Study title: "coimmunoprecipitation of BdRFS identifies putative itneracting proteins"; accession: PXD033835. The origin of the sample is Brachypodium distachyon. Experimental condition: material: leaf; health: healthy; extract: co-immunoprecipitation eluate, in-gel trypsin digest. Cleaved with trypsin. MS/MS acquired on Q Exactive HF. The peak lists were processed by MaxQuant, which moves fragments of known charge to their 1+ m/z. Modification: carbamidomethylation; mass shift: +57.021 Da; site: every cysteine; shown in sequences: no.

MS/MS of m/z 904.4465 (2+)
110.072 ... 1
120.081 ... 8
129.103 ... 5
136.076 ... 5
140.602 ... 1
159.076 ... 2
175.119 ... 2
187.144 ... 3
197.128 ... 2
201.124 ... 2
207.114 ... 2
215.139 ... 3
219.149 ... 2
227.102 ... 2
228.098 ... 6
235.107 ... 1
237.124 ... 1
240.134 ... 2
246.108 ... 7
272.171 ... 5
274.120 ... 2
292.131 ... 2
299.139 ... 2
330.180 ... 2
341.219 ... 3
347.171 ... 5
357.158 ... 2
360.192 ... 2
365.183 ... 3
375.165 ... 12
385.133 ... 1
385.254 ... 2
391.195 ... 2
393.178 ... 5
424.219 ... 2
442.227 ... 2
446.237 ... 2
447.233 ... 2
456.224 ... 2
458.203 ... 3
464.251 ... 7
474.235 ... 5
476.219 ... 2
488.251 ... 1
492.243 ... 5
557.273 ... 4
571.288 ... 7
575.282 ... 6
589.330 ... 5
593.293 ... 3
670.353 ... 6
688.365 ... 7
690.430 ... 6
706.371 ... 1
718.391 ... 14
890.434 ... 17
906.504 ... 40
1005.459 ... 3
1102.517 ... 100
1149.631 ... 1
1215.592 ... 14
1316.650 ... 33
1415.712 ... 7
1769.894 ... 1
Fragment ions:
175.119,y1
272.171,y2
385.254,y3
718.391,y6
890.434,y8
1005.459,y9
1102.517,y10
1215.592,y11
1316.650,y12
1415.712,y13
159.076,b2
246.108,b3
393.178,b4
492.243,b5
593.293,b6
706.371,b7
228.098,b3-H2O
375.165,b4-H2O
474.235,b5-H2O
575.282,b6-H2O
688.365,b7-H2O
365.183,a4
464.251,a5
187.144,int TL-CO
197.128,int TL-H2O
201.124,int VT
207.114,int SF-CO
215.139,int TL
235.107,int SF
274.120,int GSF-H2O
292.131,int GSF
385.133,int PDGD
391.195,int GSFV
120.081,immonium F
Proposed peptide: TGSFVTLPDGDEGFLPR
Certainty: near certain
Modifications: none | Precursor error: -0.2 ppm | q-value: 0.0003 | Organism: Brachypodium distachyon | Observed mass: 1806.878 Da